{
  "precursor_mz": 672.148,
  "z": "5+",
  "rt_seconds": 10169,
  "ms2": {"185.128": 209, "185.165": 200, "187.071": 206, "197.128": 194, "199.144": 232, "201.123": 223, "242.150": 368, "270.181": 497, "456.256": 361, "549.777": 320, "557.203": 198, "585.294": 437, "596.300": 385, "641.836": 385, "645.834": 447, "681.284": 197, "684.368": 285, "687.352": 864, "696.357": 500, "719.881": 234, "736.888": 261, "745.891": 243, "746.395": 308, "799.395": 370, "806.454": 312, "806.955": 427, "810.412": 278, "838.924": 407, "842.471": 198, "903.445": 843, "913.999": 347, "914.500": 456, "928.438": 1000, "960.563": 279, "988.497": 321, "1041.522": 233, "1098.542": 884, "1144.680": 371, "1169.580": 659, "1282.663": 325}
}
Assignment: KVVEFAHQHDVTVEGELGVLAGIEDEVHATK
How sure: 99%
Elemental formula: C148H234N40O49 | Monoisotopic mass: 3355.7048 Da | Explained intensity: 79% | Backbone bonds with an ion: 17 of 30 | Source protein: fructose-bisphosphate aldolase (fbaA, Q8KDJ7) | Position in protein: 133-163 | Species: Chlorobaculum tepidum | Observed mass: 3355.704 Da | Order not shown by the fragments: K1-D10, E26-V27, H28-K31
Identified fragments: 456.26 -> y4, 684.37 -> y6, 799.40 -> y7, 928.44 -> y8, 1041.52 -> y9, 1098.54 -> y10, 549.78 -> y10²⁺, 1169.58 -> y11, 585.29 -> y11²⁺, 1282.66 -> y12, 641.84 -> y12²⁺, 719.88 -> y14²⁺, 596.30 -> b10²⁺, 645.83 -> b11²⁺, 696.36 -> b12²⁺, 745.89 -> b13²⁺, 810.41 -> b14²⁺, 838.92 -> b15²⁺, 903.45 -> b16²⁺, 988.50 -> b18²⁺, 687.35 -> b12-H2O²⁺, 736.89 -> b13-H2O²⁺, 185.13 -> internal LA, 187.07 -> internal EG, 199.14 -> internal VV, 201.12 -> internal VT, 242.15 -> internal LAG, 270.18 -> internal LGV, 746.40 -> b13²⁺+i

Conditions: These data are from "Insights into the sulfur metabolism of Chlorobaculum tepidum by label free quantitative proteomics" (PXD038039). This sample is of Chlorobaculum tepidum TLS origin. Sample details: material: whole cell lysate; time: 40 hours post incubation. The peptides come from proteins digested with trypsin. The spectra were recorded with HCD fragmentation.